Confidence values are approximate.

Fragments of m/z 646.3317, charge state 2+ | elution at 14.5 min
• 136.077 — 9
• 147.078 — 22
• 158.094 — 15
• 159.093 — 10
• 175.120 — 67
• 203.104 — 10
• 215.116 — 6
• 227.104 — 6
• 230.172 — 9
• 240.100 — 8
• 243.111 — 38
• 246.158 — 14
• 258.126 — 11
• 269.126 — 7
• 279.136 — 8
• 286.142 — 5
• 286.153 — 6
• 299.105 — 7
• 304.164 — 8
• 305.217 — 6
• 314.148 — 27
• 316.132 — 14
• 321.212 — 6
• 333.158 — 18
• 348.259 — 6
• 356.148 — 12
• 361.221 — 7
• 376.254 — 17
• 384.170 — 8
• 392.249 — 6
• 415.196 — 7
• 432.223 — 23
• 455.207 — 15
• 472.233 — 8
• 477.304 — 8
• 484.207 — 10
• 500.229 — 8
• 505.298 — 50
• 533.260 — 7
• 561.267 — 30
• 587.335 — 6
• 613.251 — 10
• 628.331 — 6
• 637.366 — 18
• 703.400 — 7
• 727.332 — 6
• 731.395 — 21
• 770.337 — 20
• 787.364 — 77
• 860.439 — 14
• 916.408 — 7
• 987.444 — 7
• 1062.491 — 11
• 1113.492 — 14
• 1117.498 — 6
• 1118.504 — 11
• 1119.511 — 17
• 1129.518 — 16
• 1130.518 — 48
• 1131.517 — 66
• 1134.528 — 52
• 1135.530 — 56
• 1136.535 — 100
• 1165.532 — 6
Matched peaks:
787.364  y6
175.120  y1
505.298  b2
561.267  y4
432.223  y3
731.395  b4
770.337  y6-NH3
376.254  b1
158.094  y1-NH3
860.439  b5
356.148  internal EPE
484.207  internal PEEQ
613.251  internal PEEQE
477.304  a2
304.164  y2
415.196  y3-NH3
916.408  y7
703.400  a4
305.217  whole tag
348.259  a1
286.153  y2-H2O
Call: [+304.2071]-AEPEEQER 99%
Modifications: a TMTpro tag on the N-terminus
Chemical formula: C47[13C]7H87N13[15N]2O21
Precursor error: +8.7 ppm
Share of listed intensity explained: 36%
Backbone bonds with an ion: 6 of 7
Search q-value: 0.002
From protein: UBX domain-containing protein 2B (Ubxn2b, Q0KL01)
Measured neutral mass: 1290.649 Da
Order not fixed by the main ion series: P3-E4

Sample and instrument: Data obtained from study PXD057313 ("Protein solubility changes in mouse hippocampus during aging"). The sample was prepared from Mus musculus. Conditions of this sample: run type: fraction series; material: hippocampus; fraction: 9. Proteins were digested with trypsin. Setup: Orbitrap Exploris 480, HCD.